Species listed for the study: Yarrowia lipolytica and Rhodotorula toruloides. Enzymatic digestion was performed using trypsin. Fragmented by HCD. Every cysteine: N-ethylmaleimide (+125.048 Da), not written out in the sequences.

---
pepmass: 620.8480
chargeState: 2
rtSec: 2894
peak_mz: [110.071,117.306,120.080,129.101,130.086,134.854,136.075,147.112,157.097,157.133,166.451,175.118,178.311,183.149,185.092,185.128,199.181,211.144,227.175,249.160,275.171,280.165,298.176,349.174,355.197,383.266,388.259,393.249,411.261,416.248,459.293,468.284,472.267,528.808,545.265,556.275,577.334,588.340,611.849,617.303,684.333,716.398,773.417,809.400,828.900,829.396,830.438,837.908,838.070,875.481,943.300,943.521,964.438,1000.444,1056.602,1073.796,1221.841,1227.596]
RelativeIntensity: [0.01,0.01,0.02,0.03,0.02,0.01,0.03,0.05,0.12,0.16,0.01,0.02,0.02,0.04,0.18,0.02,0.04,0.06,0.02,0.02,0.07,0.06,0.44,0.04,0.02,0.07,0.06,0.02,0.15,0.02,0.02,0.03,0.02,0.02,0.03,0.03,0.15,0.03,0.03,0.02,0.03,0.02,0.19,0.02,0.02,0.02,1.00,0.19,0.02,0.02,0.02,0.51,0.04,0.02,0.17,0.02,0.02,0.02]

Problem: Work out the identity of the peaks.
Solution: 147.112 = y1, 275.171 = y3, 388.259 = y4, 459.293 = y5, 588.340 = y6, 716.398 = y7, 773.417 = y8, 830.438 = y9, 943.521 = y10, 472.267 = y10^2, 1056.602 = y11, 528.808 = y11^2, 577.334 = y12^2, 185.092 = b2, 298.176 = b3, 411.261 = b4, 468.284 = b5, 129.101 = y1-H2O, 130.086 = y1-NH3, 280.165 = b3-H2O, 393.249 = b4-H2O, 157.097 = a2, 383.266 = a4, 611.849 = p-H2O^2, 157.133 = internal AL-CO, 183.149 = internal PL-CO, 185.128 = internal AL, 199.181 = internal LL-CO, 211.144 = internal PL, 227.175 = internal LL

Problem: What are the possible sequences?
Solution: SPLLGGQEALGAK
How sure: 99%